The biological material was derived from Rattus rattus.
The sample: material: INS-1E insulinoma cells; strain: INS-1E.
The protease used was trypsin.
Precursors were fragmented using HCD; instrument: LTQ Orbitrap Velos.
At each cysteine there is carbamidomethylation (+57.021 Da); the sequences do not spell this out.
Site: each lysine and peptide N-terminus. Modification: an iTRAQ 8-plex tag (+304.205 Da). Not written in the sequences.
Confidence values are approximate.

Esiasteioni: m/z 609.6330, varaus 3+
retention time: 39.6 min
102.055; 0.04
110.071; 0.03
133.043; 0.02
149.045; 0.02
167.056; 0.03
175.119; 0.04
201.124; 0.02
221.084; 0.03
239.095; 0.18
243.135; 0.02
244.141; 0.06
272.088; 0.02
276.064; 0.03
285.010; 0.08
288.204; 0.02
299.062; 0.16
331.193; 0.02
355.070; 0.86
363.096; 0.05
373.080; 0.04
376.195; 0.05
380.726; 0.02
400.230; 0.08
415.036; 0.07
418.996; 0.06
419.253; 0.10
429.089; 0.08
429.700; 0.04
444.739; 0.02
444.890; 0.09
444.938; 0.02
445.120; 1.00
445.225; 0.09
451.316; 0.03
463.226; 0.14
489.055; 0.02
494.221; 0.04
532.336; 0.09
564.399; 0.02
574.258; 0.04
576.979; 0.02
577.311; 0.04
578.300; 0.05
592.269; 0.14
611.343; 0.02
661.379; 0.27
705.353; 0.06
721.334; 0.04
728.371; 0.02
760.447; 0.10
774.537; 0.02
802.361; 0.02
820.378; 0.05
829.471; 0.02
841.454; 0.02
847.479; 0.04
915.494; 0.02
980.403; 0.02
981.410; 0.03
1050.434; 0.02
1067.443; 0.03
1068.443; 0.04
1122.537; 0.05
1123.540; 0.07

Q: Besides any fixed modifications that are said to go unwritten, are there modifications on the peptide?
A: No, nothing to report.

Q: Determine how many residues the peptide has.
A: Its length is 14 residues.

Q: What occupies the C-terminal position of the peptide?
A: R (arginine).

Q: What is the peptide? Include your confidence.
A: NLEVSCDLESGGSR
Match confidence: 99%
Lower-ranked matches: -

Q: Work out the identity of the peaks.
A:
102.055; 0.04 [immonium E]
110.071; 0.03 [?]
133.043; 0.02 [immonium C(cam)]
149.045; 0.02 [?]
167.056; 0.03 [?]
175.119; 0.04 [y1]
201.124; 0.02 [?]
221.084; 0.03 [?]
239.095; 0.18 [?]
243.135; 0.02 [?]
244.141; 0.06 [y2-18]
272.088; 0.02 [?]
276.064; 0.03 [?]
285.010; 0.08 [?]
288.204; 0.02 [?]
299.062; 0.16 [?]
331.193; 0.02 [?]
355.070; 0.86 [?]
363.096; 0.05 [internal SCD]
373.080; 0.04 [?]
376.195; 0.05 [y4]
380.726; 0.02 [?]
400.230; 0.08 [?]
415.036; 0.07 [?]
418.996; 0.06 [?]
419.253; 0.10 [b1]
429.089; 0.08 [?]
429.700; 0.04 [?]
444.739; 0.02 [?]
444.890; 0.09 [?]
444.938; 0.02 [?]
445.120; 1.00 [?]
445.225; 0.09 [?]
451.316; 0.03 [?]
463.226; 0.14 [y5]
489.055; 0.02 [?]
494.221; 0.04 [?]
532.336; 0.09 [b2]
564.399; 0.02 [?]
574.258; 0.04 [y6-18]
576.979; 0.02 [?]
577.311; 0.04 [?]
578.300; 0.05 [?]
592.269; 0.14 [y6]
611.343; 0.02 [?]
661.379; 0.27 [b3]
705.353; 0.06 [y7]
721.334; 0.04 [?]
728.371; 0.02 [?]
760.447; 0.10 [b4]
774.537; 0.02 [?]
802.361; 0.02 [y8-18]
820.378; 0.05 [y8]
829.471; 0.02 [b5-18]
841.454; 0.02 [?]
847.479; 0.04 [b5]
915.494; 0.02 [?]
980.403; 0.02 [y9]
981.410; 0.03 [y9+i]
1050.434; 0.02 [?]
1067.443; 0.03 [y10]
1068.443; 0.04 [?]
1122.537; 0.05 [b7]
1123.540; 0.07 [b7+i]

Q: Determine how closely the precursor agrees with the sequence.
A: Using the theoretical m/z of 609.6334, one obtains an error of -0.6 ppm.

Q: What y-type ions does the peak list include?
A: y1, y4, y5, y6, y7, y8, y9 and y10.

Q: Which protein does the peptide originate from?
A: Tankyrase 1 binding protein 1 (Tnks1bp1, D3ZF26, Rattus norvegicus), residues 1297 to 1310.

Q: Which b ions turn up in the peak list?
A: b1, b2, b3, b4, b5 and b7.